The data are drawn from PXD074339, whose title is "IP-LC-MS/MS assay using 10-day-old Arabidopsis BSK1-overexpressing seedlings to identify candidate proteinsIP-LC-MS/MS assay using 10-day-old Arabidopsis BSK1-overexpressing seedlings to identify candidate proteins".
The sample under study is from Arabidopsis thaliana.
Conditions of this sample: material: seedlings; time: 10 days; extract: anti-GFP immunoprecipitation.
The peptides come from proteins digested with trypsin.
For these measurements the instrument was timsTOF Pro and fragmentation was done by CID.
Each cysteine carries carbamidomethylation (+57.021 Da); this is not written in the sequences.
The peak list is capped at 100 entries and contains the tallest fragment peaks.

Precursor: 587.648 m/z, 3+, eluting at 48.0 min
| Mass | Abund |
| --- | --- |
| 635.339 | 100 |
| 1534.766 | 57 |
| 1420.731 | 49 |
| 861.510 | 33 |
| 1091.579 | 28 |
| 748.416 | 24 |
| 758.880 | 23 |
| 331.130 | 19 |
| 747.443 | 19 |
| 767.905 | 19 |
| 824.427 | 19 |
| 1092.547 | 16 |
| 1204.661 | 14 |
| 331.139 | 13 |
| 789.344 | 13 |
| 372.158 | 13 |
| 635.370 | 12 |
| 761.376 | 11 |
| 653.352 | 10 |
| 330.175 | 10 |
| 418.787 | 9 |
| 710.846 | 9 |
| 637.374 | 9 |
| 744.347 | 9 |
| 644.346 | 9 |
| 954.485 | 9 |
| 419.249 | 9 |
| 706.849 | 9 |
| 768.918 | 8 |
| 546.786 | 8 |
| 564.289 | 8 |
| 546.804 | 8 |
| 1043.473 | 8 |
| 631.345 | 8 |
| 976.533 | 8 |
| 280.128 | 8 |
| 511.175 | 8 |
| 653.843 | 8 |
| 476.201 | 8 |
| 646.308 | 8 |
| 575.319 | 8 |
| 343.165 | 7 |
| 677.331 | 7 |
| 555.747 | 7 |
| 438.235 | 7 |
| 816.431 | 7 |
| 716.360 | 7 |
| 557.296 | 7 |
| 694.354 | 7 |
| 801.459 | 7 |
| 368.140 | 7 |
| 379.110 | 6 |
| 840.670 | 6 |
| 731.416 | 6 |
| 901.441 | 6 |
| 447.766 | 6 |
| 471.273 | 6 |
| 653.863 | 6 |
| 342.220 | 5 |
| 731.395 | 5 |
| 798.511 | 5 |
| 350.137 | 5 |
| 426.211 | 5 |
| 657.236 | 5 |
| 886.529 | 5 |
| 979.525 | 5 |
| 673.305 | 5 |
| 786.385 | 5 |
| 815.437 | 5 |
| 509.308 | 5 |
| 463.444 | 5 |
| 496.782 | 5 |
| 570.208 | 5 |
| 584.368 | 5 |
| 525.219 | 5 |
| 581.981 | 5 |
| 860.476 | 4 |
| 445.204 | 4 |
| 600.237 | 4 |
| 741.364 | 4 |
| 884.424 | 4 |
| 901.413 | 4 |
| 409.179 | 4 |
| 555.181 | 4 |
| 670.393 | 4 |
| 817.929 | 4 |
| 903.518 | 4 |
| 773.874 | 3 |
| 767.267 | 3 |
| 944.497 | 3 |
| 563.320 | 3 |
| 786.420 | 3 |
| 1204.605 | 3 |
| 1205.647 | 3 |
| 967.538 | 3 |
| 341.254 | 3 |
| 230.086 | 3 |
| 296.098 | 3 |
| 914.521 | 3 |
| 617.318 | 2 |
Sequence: LINDTLDDLIATCKR
P(correct): 99%
Could also be: none in contention
Mods: only the fixed ones
Formula: C74H129N21O26S
Explained intensity: 47%
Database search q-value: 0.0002
Neutral mass: 1759.922 Da
Peak annotations: 564.289 [y4]; 635.339 [y5]; 748.416 [y6]; 861.510 [y7]; 976.533 [y8]; 1091.579 [y9]; 1204.661 [y10]; 653.352 [y11++]; 1420.731 [y12]; 710.846 [y12++]; 1534.766 [y13]; 824.427 [y14++]; 557.296 [b5]; 670.393 [b6]; 617.318 [y5-H2O]; 731.395 [y6-NH3]; 644.346 [y11-H2O++]; 758.880 [y13-H2O++]; 815.437 [y14-H2O++]; 438.235 [b4-H2O]; 581.981 [precursor-NH3+++]; 331.130 [int. NDT]; 343.165 [int. IND]